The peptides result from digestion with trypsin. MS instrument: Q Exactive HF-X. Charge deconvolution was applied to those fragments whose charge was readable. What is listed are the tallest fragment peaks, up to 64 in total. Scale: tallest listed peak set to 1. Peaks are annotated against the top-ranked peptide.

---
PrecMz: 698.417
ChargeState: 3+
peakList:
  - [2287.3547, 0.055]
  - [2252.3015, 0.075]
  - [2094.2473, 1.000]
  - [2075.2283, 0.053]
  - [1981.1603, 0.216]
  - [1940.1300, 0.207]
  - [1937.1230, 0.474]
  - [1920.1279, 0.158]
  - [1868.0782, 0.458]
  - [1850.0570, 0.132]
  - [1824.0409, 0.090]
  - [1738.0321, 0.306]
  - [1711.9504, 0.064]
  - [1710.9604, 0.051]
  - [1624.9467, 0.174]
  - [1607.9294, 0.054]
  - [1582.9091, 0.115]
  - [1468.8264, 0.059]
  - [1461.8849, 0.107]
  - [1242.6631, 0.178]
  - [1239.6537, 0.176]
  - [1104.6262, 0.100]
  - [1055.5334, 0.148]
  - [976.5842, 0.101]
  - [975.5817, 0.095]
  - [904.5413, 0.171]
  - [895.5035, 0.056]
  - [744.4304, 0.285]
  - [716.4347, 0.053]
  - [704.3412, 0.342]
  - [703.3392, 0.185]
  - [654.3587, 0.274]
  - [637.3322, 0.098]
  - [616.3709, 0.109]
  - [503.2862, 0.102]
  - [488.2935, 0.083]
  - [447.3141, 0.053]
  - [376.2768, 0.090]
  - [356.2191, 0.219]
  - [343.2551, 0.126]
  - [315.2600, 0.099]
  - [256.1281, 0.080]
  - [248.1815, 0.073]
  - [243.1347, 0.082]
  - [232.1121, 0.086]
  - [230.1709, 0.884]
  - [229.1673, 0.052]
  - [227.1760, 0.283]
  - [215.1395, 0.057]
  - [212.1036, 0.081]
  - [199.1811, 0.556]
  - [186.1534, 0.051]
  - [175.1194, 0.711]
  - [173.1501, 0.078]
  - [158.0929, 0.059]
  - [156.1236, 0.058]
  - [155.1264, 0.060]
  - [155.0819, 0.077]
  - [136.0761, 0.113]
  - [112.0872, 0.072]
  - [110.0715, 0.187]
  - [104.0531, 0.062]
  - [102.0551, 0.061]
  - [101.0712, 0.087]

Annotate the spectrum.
{"102.06": "imm E", "112.09": "imm R-NH3", "136.08": "imm Y", "158.09": "y1-NH3", "175.12": "y1", "199.18": "a2", "227.18": "b2", "230.17": "whole tag", "356.22": "b3", "488.29": "y7²⁺", "904.54": "y6", "975.58": "y7", "976.58": "y7 13C", "1104.63": "y8", "1461.88": "y9", "1607.93": "y10-NH3", "1624.95": "y10", "1738.03": "y11", "1850.06": "y12-NH3"}

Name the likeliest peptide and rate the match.
LIELYK[+229.1629]EAGISK[+229.1629]DR
Estimated probability: 0.99

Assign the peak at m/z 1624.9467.
The peak at m/z 1624.9467 is y10: the last 10 residues (YKEAGISKDR), charge 1+.

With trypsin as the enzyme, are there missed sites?
The count is 2, after K6 and K12.